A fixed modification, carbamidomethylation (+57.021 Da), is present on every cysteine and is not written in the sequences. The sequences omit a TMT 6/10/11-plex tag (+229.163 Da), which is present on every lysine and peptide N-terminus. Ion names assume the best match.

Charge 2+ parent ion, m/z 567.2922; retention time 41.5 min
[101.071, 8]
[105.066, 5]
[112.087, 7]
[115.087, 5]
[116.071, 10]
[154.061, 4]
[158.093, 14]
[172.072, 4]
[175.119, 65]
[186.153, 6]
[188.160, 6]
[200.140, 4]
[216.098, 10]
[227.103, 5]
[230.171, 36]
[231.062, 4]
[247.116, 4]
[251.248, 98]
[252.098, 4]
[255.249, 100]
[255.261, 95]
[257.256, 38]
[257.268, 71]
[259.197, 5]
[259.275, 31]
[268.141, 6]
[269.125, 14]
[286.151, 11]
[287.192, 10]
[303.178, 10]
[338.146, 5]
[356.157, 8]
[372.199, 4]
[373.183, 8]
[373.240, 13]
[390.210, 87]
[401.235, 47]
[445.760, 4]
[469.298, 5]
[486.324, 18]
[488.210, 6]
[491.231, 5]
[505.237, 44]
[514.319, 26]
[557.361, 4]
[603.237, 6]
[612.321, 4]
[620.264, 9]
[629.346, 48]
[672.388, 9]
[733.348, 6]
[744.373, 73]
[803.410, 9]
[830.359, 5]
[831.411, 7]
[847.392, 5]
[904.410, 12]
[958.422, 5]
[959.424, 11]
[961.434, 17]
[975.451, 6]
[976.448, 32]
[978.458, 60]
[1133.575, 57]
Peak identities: immonium Q = 101.07, immonium R-NH3 = 112.09, y1-NH3 = 158.09, y1 = 175.12, whole tag = 230.17, a1 = 259.20, y2-NH3 = 286.15, b1 = 287.19, y2 = 303.18, y3-H2O = 372.20, y3-NH3 = 373.18, a2 = 373.24, y3 = 390.21, b2 = 401.24, a3 = 486.32, y4-NH3 = 488.21, y4 = 505.24, b3 = 514.32, y5-NH3 = 603.24, b4-NH3 = 612.32, y5 = 620.26, b4 = 629.35, y6 = 733.35, b5 = 744.37, a6 = 803.41, y7-NH3 = 830.36, b6 = 831.41, y7 = 847.39, prec = 1133.58
Candidate: GNLDDSQR - 0.99
Calculated mass: 1132.5676 Da
Mass error: +2.0 ppm
Intensity explained: 48%
Cleavages seen: 7 of 7
Order taken from the database: none

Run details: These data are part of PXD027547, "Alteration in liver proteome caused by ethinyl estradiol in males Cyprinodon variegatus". organism=Cyprinodon variegatus. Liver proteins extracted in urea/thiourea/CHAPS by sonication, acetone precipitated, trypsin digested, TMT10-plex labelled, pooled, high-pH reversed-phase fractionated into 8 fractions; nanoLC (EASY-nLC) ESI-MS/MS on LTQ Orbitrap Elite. Sample details: run type: fraction series; material: liver; sex: male; TMT mix: 5 ethinyl estradiol 100 ng/L pools and 5 solvent control (DMSO) pools; time: 7 days exposure. The protease here was trypsin. MS/MS acquired on LTQ Orbitrap Elite.